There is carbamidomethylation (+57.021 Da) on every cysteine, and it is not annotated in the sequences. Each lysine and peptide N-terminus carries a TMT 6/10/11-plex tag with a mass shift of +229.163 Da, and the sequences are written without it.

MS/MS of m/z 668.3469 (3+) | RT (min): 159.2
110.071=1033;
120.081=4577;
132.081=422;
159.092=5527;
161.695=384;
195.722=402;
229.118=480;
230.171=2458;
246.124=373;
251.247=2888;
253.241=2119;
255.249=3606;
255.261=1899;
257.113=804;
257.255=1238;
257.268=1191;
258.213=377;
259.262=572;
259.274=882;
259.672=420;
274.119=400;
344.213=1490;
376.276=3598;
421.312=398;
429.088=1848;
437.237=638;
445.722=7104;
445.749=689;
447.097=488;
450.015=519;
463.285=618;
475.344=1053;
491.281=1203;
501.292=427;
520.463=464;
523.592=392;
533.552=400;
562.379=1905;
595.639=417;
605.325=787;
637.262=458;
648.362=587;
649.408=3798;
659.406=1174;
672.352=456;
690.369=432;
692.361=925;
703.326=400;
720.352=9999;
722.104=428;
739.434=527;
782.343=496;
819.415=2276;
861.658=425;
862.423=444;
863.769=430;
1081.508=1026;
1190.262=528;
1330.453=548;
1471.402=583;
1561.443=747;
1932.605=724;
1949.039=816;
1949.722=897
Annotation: 376.276 [y(1)], 475.344 [y(2)], 562.379 [y(3)], 649.408 [y(4)], 344.213 [b(1)], 491.281 [b(2)], 605.325 [b(3)], 720.352 [b(4)], 819.415 [b(5)], 1081.508 [b(7)], 703.326 [b(4)-17], 463.285 [a(2)], 692.361 [a(4)], 246.124 [int SW-28], 274.119 [int SW], 120.081 [imm(F)], 159.092 [imm(W)], 230.171 [tag ion]
Ranking:
* NFNDVFDSWSSVK (prob. 99%)
PTMs: only the fixed ones | Calculated mass: 2002.0202 Da | Precursor mass error: -0.7 ppm | Bond coverage: 10 of 12 | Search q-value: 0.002 | Protein match: Alpha-galactosidase (A0A3Q2CEZ1) | Position in protein: 216-228 | Taxon: Cyprinodon variegatus

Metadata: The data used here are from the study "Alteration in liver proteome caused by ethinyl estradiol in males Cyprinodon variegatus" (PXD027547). This sample is of Cyprinodon variegatus origin. Recorded for this sample: run type: fraction series; material: liver; sex: male; TMT mix: 5 ethinyl estradiol 100 ng/L pools and 5 solvent control (DMSO) pools; time: 7 days exposure. Digestion: trypsin. The instrument in this experiment was LTQ Orbitrap Elite.